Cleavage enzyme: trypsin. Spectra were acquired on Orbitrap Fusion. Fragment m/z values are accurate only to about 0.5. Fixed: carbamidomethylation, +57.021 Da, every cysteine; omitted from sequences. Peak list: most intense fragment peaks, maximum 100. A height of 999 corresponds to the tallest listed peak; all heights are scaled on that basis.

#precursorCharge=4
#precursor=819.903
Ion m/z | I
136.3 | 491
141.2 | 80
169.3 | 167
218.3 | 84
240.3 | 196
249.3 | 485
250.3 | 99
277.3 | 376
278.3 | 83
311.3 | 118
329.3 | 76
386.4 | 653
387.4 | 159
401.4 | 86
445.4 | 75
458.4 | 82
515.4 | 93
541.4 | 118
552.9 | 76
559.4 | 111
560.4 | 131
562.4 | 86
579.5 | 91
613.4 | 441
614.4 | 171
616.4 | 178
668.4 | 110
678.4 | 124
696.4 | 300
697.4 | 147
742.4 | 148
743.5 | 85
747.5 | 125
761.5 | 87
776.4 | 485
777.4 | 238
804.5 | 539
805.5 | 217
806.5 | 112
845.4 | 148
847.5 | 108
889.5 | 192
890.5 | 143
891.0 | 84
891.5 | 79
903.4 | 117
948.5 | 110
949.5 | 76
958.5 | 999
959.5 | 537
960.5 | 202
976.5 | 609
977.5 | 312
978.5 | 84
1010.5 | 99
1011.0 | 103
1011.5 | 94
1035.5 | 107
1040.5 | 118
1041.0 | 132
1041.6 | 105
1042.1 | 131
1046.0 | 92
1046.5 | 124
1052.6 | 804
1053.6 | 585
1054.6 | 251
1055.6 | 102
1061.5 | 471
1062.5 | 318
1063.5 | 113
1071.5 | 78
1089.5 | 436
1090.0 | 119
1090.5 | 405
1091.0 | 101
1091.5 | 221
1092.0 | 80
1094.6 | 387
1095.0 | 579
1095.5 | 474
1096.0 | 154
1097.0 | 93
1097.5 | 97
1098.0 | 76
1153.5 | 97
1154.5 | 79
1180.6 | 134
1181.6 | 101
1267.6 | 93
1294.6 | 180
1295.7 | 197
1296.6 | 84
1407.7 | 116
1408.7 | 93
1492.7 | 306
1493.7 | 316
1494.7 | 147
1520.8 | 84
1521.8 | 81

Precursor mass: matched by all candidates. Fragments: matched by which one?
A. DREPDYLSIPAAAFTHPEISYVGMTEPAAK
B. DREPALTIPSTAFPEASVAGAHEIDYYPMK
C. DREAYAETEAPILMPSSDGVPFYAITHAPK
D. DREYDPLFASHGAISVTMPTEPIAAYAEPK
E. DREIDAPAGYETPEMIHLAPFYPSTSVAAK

It is A, DREPDYLSIPAAAFTHPEISYVGMTEPAAK. In terms of matched b and y ions, the counts are 26 for A, 14 for B, 8 for C, 15 for D and 8 for E.

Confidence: 99%
Annotation: y2 at 218.3 | y4 at 386.4 | y5 at 515.4 | y6 at 616.4 | y7 at 747.5 | y8 at 804.5 | y9 at 903.4 | y11 at 1153.5 | y14 at 1492.7 | y19^2 at 1010.5 | y20^2 at 1046.0 | y21^2 at 1095.0 | b3 at 401.4 | b5 at 613.4 | b6 at 776.4 | b7 at 889.5 | b7^2 at 445.4 | b8 at 976.5 | b9 at 1089.5 | b8-18 at 958.5 | b9-18 at 1071.5 | a8 at 948.5 | immonium Y at 136.3 | y4 iso1 at 387.4 | b5 iso1 at 614.4 | b6 iso1 at 777.4 | y8 iso1 at 805.5 | b8-18 iso1 at 959.5 | b8 iso1 at 977.5 | y11 iso1 at 1154.5 | y14 iso1 at 1493.7